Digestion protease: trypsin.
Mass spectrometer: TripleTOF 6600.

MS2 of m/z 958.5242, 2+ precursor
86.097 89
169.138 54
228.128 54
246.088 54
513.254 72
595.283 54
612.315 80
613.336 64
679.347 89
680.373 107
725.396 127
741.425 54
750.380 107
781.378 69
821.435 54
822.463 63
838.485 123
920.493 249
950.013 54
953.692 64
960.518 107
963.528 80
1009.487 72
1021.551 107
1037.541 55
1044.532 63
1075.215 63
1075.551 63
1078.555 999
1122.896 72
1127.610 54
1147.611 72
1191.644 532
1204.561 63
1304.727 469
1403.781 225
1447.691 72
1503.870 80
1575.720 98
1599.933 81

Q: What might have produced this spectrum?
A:
  MNAPVVIIGTGLAGYNVAR (secure)

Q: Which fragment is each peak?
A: imm(L/I) = 86.097 | b2+ = 246.088 | b5+ = 513.254 | b6-NH3+ = 595.283 | b6+ = 612.315 | y6+ = 679.347 | b7+ = 725.396 | y7+ = 750.380 | b8+ = 838.485 | y9+ = 920.493 | p-NH3++ = 950.013 | y10+ = 1021.551 | y11+ = 1078.555 | y12+ = 1191.644 | y13+ = 1304.727 | y14+ = 1403.781 | y16+ = 1599.933

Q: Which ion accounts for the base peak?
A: Assignment for m/z 1078.555: y11+, i.e. the last 11 residues (GTGLAGYNVAR), charge 1+.